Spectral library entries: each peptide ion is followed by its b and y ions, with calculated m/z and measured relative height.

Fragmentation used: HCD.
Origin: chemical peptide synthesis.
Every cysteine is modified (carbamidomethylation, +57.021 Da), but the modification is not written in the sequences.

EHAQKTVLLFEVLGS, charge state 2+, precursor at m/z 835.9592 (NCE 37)
106.05/3 y1
163.07/11 y2
267.11/100 b2
276.16/18 y3
338.15/53 b3
397.71/5 b7(2+)
454.25/18 b8(2+)
466.20/36 b4
510.80/31 b9(2+)
584.33/25 b10(2+)
594.30/20 b5
648.85/15 b11(2+)
695.35/13 b6
794.42/34 b7
907.50/46 b8
1020.58/39 b9
1167.65/11 b10
1296.69/16 b11

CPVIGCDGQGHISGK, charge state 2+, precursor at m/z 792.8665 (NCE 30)
147.11/1 y1
204.13/5 y2
258.09/13 b2
291.17/22 y3
357.16/100 b3
404.25/7 y4
470.24/23 b4
527.26/2 b5
541.31/4 y5
558.25/2 y11(2+)
591.24/7 b11(2+)
598.33/7 y6
614.79/6 y12(2+)
664.32/6 y13(2+)
691.30/2 b13(2+)
712.85/14 y14(2+)
719.81/1 b14(2+)
726.39/1 y7
783.41/14 y8
802.32/4 b7
898.44/6 y9
987.40/2 b9
1058.47/8 y10
1115.49/74 y11
1181.48/5 b11
1228.57/34 y12
1294.57/5 b12
1327.64/9 y13

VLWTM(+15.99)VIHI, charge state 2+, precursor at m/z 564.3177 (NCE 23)
132.10/2 y1
213.16/42 b2
269.16/8 y2
382.24/4 y3
399.24/8 b3
458.24/92 y7(2+)
481.31/4 y4
498.77/3 b8(2+)
500.29/3 b4
514.78/14 y8(2+)
628.35/13 y5
647.32/4 b5
729.40/38 y6
746.39/2 b6
915.48/100 y7
1028.56/9 y8

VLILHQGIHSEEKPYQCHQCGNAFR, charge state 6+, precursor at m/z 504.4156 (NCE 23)
175.12/13 y1
213.16/100 b2
288.70/10 b5(2+)
322.19/20 y2
326.24/5 b3
337.87/5 b9(3+)
393.22/23 y3
426.69/45 y7(2+)
507.27/17 y4
513.22/22 y12(3+)
564.29/44 y5
575.24/9 y9(2+)
598.93/14 y14(3+)
670.96/35 y16(3+)
678.35/9 b17(3+)
724.32/21 y6
769.32/16 y12(2+)

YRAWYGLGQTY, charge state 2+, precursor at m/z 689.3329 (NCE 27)
182.08/49 y1
283.13/93 y2
320.17/7 b2
391.21/6 b3
411.19/6 y3
455.73/11 b7(2+)
468.21/3 y4
484.24/7 b8(2+)
548.27/11 b9(2+)
577.29/25 b4
581.29/4 y5
598.80/57 b10(2+)
638.31/9 y6
740.35/46 b5
797.37/27 b6
801.38/10 y7
910.46/100 b7
967.48/45 b8
1095.54/100 b9
1196.58/22 b10

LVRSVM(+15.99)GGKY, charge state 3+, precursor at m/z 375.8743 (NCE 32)
182.08/55 y1
185.13/4 b3(2+)
213.16/13 b2
228.65/9 b4(2+)
278.18/4 b5(2+)
286.13/3 y5(2+)
310.18/51 y2
367.20/20 y3
369.26/28 b3
424.22/76 y4
456.29/58 b4
457.23/63 y8(2+)
506.77/100 y9(2+)
555.36/97 b5
571.25/25 y5
702.40/3 b6
757.35/5 y7
816.44/3 b8